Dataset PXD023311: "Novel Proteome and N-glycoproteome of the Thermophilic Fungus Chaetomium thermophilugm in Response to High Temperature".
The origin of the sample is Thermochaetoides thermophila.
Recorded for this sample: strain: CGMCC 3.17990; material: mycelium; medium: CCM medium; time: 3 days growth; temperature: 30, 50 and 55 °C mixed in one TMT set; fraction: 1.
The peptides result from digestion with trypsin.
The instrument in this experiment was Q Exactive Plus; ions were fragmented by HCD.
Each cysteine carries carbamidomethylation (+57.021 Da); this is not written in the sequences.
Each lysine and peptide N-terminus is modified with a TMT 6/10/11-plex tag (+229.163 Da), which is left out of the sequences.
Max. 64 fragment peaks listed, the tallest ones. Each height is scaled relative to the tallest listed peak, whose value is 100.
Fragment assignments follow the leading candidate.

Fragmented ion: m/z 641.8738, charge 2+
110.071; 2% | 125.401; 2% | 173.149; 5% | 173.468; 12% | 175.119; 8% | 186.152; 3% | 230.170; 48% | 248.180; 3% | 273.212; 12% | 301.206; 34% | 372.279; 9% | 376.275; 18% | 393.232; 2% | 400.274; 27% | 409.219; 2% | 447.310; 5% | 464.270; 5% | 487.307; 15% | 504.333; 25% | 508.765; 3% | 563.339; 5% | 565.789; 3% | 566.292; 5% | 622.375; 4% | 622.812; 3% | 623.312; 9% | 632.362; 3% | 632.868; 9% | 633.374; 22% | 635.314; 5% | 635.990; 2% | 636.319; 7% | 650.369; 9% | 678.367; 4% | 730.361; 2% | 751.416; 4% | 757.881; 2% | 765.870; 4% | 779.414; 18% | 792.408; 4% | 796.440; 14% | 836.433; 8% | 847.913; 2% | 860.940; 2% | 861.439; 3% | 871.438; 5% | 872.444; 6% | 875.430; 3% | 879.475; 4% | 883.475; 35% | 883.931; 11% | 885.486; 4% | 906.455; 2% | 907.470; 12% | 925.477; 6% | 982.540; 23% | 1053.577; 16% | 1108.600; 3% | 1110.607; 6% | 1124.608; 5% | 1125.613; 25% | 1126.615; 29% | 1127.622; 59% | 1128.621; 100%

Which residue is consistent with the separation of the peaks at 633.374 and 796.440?
Difference 163.066, in line with tyrosine (Y) (residue mass 163.063).

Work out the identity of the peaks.
- y1, 376.275
- y2, 447.310
- y3, 504.333
- y4, 633.374
- y5, 796.440
- y6, 883.475
- y7, 982.540
- b1, 301.206
- b2, 400.274
- b3, 487.307
- b4, 650.369
- b5, 779.414
- b6, 836.433
- b7, 907.470
- b4-H2O, 632.362
- a1, 273.212
- a2, 372.279
- a4, 622.375
- a5, 751.416
- a7, 879.475
- precursor-H2O^2+, 632.868
- cleaved tag, 230.170

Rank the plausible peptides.
1. AVSYEGAK [0.99]

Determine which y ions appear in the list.
y1, y2, y3, y4, y5, y6 and y7.

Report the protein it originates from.
Aldo-keto reductase-like protein (CTHT_0071880, G0SFR8, Chaetomium thermophilum), residues 84 to 91.